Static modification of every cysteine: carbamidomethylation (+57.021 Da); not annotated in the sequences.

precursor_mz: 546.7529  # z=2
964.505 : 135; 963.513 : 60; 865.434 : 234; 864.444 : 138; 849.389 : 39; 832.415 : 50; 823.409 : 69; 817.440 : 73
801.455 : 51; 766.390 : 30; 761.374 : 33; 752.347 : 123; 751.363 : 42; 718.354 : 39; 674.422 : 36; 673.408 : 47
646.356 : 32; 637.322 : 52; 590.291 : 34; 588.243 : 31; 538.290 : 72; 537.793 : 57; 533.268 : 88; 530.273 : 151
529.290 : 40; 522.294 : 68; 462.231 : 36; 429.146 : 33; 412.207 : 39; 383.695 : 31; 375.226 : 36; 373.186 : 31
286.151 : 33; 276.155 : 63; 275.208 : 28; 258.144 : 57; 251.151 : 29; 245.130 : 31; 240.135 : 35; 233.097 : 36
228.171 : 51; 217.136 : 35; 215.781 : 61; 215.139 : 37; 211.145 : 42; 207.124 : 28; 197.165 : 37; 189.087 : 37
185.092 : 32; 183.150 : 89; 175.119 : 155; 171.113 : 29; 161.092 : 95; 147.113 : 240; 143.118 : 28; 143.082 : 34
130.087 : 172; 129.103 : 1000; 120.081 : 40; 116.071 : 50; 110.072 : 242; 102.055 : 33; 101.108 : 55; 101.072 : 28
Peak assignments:
175.12 y1
462.23 y4
533.27 y5
646.36 y6
761.37 y7
832.42 y8
429.15 b4-H2O
102.06 a1
233.10 a2
Rank 1: EMADIAEASR [90%]
Elemental formula: C43H73N13O18S; Intensity explained: 10%; Cleavages seen: 6 of 9; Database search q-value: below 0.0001; Species: Mus musculus; Measured neutral mass: 1091.491 Da; Order taken from the database: E1-M2, E7-S9
Another precursor seems to contribute: KVINDFVEK, 2+, precursor 546.31. Ions: y1 147.11, b2 228.17, y2 276.16, y3 375.23, y4 522.29, y5 637.32, y6 751.36, y7 864.44, y8 963.51

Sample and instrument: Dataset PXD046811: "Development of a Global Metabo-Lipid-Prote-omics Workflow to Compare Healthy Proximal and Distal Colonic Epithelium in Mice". Species: Mus musculus. For digestion, trypsin was used. MS/MS on Q Exactive HF-X, fragmentation by HCD.